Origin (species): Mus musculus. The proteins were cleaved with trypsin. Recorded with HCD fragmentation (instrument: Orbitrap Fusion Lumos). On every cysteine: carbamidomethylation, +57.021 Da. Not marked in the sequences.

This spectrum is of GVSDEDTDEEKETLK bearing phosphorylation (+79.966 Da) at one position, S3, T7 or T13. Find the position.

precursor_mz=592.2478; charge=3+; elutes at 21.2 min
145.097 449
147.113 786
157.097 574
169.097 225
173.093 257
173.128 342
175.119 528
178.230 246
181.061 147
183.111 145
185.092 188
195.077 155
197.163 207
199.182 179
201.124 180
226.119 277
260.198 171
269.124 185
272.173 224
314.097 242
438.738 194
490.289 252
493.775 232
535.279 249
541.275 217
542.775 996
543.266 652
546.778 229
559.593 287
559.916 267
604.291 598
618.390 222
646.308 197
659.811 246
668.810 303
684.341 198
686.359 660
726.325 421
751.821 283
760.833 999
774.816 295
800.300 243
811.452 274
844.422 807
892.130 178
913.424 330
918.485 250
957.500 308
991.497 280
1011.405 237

The modified residue is S3: GVS(+79.97)DEDTDEEKETLK. Looking at y10 2+ at 604.291, y11 2+ at 668.810 and y12 2+ at 726.325, the match is with S3, not with T7. Placement on S3 fits y10 2+ at 604.291, y11 2+ at 668.810 and y12 2+ at 726.325; placement on T13 does not.

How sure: secure, 99%
Interpreted peaks: y1 147.113, y2 260.198, y4 490.289, y5 618.390, y7 2+ 438.738, y8 991.497, y9 2+ 546.778, y10 2+ 604.291, y11 2+ 668.810, y12 2+ 726.325, b2 157.097, y11-H2O 2+ 659.811, y13-H3PO4 2+ 760.833, b3-H3PO4 226.119, p-H3PO4 3+ 559.593